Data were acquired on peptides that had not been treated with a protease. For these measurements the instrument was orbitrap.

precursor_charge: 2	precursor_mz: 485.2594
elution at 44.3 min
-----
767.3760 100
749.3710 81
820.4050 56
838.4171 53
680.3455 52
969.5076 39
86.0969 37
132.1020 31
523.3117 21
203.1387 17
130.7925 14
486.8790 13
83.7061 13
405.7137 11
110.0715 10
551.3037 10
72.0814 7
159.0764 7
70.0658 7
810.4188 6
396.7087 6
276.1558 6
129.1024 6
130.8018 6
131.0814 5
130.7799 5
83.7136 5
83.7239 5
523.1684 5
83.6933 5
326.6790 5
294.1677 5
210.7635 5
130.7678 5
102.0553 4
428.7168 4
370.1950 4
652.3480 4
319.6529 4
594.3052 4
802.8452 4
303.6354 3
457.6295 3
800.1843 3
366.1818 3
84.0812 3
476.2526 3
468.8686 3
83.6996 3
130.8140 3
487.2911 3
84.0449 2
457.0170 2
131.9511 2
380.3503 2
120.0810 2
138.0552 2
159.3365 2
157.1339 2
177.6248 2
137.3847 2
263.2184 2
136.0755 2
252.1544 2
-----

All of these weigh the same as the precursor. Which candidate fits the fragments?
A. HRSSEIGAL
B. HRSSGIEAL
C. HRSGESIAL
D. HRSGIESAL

HRSGIESAL (D). Matched b and y fragment ions: 5 for A, 5 for B, 5 for C and 8 for D.

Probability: 99%
Fragment matches: b7 = 767.3760; b7-H2O = 749.3710; b8-H2O = 820.4050; b8 = 838.4171; b6 = 680.3455; precursor = 969.5076; Imm-L/I = 86.0969; y1 = 132.1020; a5 = 523.3117; y2 = 203.1387; Imm-H = 110.0715; b5 = 551.3037; int. SA = 159.0764; a8 = 810.4188; b5^2 = 276.1558; int. SA-CO = 131.0814; b2 = 294.1677; Imm-E = 102.0553; a6 = 652.3480; precursor-H2O^2 = 476.2526; Imm-E-H2O = 84.0449